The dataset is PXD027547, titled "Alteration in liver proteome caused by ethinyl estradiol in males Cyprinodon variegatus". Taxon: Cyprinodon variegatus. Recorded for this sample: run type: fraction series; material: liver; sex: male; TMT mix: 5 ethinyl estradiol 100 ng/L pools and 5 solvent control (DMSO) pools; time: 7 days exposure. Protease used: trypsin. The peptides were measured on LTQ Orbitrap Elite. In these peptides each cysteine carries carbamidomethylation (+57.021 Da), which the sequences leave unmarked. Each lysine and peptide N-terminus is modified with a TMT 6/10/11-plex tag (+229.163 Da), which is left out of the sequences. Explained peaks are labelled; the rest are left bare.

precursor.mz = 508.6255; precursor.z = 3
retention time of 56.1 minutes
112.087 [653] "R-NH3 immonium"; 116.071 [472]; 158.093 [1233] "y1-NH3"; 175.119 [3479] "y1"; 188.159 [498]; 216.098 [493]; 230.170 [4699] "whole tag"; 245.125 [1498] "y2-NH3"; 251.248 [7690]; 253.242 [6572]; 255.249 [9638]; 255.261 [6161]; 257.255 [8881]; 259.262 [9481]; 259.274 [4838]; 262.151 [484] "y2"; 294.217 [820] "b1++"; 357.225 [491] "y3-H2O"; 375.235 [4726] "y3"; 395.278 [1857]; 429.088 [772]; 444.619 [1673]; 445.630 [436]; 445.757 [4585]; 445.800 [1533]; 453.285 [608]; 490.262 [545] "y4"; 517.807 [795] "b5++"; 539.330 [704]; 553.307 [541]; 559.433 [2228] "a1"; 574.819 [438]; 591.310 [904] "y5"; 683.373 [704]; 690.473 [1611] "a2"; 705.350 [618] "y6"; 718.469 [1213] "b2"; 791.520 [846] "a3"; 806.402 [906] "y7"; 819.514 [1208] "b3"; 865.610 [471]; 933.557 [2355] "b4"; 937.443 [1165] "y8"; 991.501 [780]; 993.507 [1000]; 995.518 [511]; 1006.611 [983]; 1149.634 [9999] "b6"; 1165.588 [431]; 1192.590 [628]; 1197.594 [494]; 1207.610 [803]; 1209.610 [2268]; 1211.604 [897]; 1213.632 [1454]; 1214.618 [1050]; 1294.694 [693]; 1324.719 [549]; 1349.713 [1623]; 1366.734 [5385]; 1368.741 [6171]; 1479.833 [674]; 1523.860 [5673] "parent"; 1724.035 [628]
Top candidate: KMTNTDLSR
Confidence: confident
PTMs: only the fixed ones | Formula: C58[13C]8H116N16[15N]2O20S | Calculated monoisotopic mass: 1522.8543 Da | Share of listed intensity explained: 33% | Specificity: one end was not made by the enzyme